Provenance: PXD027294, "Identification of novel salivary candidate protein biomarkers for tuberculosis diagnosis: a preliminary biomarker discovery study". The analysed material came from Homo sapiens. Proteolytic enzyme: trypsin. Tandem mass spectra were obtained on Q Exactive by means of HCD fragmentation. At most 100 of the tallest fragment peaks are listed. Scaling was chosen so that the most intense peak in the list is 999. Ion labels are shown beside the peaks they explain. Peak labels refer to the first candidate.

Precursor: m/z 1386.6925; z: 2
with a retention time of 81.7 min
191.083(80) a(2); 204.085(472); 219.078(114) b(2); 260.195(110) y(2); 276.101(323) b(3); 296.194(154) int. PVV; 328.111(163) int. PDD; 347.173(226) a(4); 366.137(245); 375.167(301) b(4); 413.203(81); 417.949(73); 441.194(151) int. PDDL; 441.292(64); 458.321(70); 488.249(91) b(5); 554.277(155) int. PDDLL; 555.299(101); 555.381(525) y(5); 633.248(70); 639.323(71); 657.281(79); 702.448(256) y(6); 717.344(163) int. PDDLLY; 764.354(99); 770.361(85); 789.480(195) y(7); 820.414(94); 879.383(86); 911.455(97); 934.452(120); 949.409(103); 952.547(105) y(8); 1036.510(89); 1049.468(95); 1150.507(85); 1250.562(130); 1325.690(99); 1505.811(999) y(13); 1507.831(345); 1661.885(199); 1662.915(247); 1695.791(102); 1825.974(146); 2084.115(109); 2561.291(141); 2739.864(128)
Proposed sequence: SMGVISDGNSYGVPDDLLYSFPVVIK
Estimated confidence: 90%
Formula: C126H194N28O40S | Monoisotopic mass: 2771.3728 Da | Explained intensity: 51% | Cleavages seen: 10 of 25 | Source protein: Malate dehydrogenase, cytoplasmic (MDH1, P40925) | Position in protein: 268-293 | Observed mass: 2771.370 Da | Order not shown by the fragments: S1-M2, S6-V13, P14-L18, P22-V24, I25-K26